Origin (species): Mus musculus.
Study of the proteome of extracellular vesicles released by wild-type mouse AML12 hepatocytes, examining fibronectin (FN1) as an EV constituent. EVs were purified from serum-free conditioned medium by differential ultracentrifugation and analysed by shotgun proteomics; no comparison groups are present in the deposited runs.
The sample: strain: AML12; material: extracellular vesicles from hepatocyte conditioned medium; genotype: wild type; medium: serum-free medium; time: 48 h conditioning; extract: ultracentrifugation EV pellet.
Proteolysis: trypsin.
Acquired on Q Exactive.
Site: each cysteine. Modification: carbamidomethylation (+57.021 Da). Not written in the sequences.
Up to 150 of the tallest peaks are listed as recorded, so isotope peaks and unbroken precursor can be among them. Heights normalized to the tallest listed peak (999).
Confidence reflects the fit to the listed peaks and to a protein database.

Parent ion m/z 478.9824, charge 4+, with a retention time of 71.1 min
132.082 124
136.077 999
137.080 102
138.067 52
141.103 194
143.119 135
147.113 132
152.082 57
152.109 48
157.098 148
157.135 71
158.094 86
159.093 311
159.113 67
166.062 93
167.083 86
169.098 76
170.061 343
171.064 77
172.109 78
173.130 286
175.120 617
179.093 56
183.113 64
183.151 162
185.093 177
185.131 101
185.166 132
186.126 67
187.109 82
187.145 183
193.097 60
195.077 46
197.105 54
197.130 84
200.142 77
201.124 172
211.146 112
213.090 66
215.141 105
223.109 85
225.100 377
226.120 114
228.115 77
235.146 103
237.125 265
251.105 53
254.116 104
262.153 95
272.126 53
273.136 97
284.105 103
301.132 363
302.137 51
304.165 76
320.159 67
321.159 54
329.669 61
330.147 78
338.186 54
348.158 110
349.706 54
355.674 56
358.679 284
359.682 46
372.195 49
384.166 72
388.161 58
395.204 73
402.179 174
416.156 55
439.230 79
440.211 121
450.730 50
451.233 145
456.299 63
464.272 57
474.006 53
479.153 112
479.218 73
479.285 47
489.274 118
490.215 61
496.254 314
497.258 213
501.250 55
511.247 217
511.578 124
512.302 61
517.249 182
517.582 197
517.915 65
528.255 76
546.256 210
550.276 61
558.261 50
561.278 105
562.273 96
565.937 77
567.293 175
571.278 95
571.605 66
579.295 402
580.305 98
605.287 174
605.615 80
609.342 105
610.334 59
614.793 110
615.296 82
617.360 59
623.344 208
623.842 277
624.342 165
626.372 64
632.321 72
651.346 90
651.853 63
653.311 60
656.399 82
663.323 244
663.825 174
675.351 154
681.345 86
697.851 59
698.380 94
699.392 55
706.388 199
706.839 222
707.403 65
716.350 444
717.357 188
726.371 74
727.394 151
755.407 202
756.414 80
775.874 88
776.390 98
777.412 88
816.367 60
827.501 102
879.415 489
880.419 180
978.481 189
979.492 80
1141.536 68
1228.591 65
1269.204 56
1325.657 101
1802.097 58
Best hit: VTYHSPSYVYHQFER
How sure: firm, 99%
Calculated mass: 1911.8904 Da; Error: +5.3 ppm; Matched intensity: 41%; Measured neutral mass: 1911.900 Da
What each peak is: immonium Y at 136.08, immonium Y isotope at 137.08, y(1)-NH3 at 158.09, a(2) at 173.13, y(1) at 175.12, b(2)-H2O at 183.11, b(2) at 201.12, y(3)^2+ at 226.12, SPS-H2O internal at 254.12, SPS internal at 272.13, y(2) at 304.17, PSY-H2O internal at 330.15, PSY internal at 348.16, y(5)^2+ at 358.68, TYH-H2O internal at 384.17, YHS internal at 388.16, TYH internal at 402.18, y(6)^2+ at 440.21, y(3) at 451.23, b(4) at 501.25, y(12)^3+ at 517.25, y(12)^3+ isotope at 517.58, y(12)^3+ 2nd isotope at 517.92, y(4)-H2O at 561.28, y(4)-NH3 at 562.27, y(8)^2+ at 571.28, y(13)^3+ at 571.61, y(4) at 579.30, y(14)^3+ at 605.29, y(9)^2+ at 614.79, y(9)^2+ isotope at 615.30, y(10)^2+ at 663.32, y(10)^2+ isotope at 663.83, y(11)^2+ at 706.84, y(5) at 716.35, y(5) isotope at 717.36, y(6) at 879.42, y(6) isotope at 880.42, y(7) at 978.48, y(7) isotope at 979.49, y(8) at 1141.54, y(9) at 1228.59, y(10) at 1325.66